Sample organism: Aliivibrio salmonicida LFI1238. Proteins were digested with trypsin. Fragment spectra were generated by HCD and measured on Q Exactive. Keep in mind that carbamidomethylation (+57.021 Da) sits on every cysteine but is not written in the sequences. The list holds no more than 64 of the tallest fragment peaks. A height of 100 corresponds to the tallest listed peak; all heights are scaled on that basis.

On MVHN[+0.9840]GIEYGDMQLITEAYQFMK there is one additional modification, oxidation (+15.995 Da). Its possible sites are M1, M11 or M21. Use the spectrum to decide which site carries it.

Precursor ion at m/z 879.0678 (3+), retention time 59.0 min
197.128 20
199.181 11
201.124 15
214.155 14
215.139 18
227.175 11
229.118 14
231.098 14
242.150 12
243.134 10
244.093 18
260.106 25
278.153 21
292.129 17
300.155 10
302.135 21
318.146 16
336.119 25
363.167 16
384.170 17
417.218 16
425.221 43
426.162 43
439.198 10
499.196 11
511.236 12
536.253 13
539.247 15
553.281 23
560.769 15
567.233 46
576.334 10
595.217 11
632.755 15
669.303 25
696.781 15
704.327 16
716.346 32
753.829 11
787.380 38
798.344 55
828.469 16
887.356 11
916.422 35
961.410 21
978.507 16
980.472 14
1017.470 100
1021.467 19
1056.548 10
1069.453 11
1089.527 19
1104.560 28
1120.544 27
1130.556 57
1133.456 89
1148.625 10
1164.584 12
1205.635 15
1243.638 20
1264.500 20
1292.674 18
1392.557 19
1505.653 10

The modified site is M1, giving M[+15.9949]VHN[+0.9840]GIEYGDMQLITEAYQFMK. With the modification on M1 there is a fit to b10^2 at 567.233, b7 at 798.344 and b10 at 1133.456; with it on M11 there is not. y8 at 1017.470, y9 at 1130.556 and b10 at 1133.456 can be explained by M1 but not by M21.

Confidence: 0.98
Fragment matches:
int IT-H2O 197.128
int LI-CO 199.181
int QL-CO 214.155
int IT 215.139
int LI 227.175
int TE 231.098
int QL 242.150
int IE 243.134
int MQ 260.106
y2 278.153
int YQ 292.129
int GIE 300.155
int TEA 302.135
int YGD 336.119
int AYQ 363.167
b3 384.170
y3 425.221
int YQF 439.198
b4 499.196
y4-NH3 536.253
y4 553.281
b10^2 567.233
b11^2 632.755
b6 669.303
b12^2 696.781
y5 716.346
y6 787.380
b7 798.344
y7 916.422
b8 961.410
y8 1017.470
b10-CH4SO 1069.453
y9 1130.556
b10 1133.456
y10 1243.638
b11 1264.500
b12 1392.557
b13 1505.653